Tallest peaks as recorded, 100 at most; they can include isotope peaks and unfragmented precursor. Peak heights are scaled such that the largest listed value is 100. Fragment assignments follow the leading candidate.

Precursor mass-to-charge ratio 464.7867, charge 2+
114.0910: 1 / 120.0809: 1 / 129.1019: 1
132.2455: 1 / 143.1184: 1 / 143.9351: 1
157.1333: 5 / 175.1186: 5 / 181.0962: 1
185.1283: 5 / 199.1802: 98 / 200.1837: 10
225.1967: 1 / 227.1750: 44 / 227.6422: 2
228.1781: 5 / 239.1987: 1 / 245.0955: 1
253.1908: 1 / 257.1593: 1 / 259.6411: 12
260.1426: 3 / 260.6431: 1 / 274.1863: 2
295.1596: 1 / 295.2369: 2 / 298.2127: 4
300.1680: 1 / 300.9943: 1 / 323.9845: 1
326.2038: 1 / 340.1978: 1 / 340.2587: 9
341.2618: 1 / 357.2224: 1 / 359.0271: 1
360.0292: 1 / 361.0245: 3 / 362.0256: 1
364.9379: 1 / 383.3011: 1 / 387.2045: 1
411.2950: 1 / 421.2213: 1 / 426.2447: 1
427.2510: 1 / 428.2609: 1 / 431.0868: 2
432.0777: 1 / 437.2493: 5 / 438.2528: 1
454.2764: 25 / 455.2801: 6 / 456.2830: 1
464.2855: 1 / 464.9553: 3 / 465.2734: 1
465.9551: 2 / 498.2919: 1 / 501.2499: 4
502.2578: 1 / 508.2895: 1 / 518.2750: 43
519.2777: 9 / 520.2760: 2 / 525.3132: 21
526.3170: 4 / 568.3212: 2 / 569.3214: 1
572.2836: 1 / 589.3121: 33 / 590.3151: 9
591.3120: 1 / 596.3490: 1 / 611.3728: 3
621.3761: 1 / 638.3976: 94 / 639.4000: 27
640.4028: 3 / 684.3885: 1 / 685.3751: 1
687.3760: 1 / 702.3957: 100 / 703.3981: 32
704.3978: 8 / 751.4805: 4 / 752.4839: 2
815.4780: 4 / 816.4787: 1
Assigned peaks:
175.1186: y1
274.1863: y2
421.2213: y3
518.2750: y4
259.6411: y4^2
589.3121: y5
295.1596: y5^2
702.3957: y6
815.4780: y7
227.1750: b2
340.2587: b3
411.2950: b4
257.1593: y2-NH3
357.2224: y3-CH4SO
454.2764: y4-CH4SO
501.2499: y4-NH3
227.6422: y4-CH4SO^2
525.3132: y5-CH4SO
572.2836: y5-NH3
638.3976: y6-CH4SO
685.3751: y6-NH3
751.4805: y7-CH4SO
199.1802: a2
383.3011: a4
157.1333: int. LA-CO
185.1283: int. LA
245.0955: int. PM[Oxidation]
298.2127: int. ILA
200.1837: a2 isotope
228.1781: b2 isotope
260.1426: y4^2 isotope
260.6431: y4^2 2nd isotope
341.2618: b3 isotope
455.2801: y4-CH4SO isotope
456.2830: y4-CH4SO 2nd isotope
502.2578: y4-NH3 isotope
519.2777: y4 isotope
520.2760: y4 2nd isotope
526.3170: y5-CH4SO isotope
590.3151: y5 isotope
639.4000: y6-CH4SO isotope
640.4028: y6-CH4SO 2nd isotope
703.3981: y6 isotope
704.3978: y6 2nd isotope
752.4839: y7-CH4SO isotope
816.4787: y7 isotope
Best hit: LILAPM[Oxidation]VR
Confidence: 99%
Theoretical neutral mass: 927.5576 Da
Cleavages seen: 7 of 7
Source protein: tRNA-dihydrouridine(20) synthase [NAD(P)+]-like (DUS2, Q9NX74)
Location: 14-21
Observed mass: 927.559 Da
Stretches of unproven order: none

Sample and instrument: Biological source: Homo sapiens. Enzyme: trypsin. Precursor fragmentation: HCD.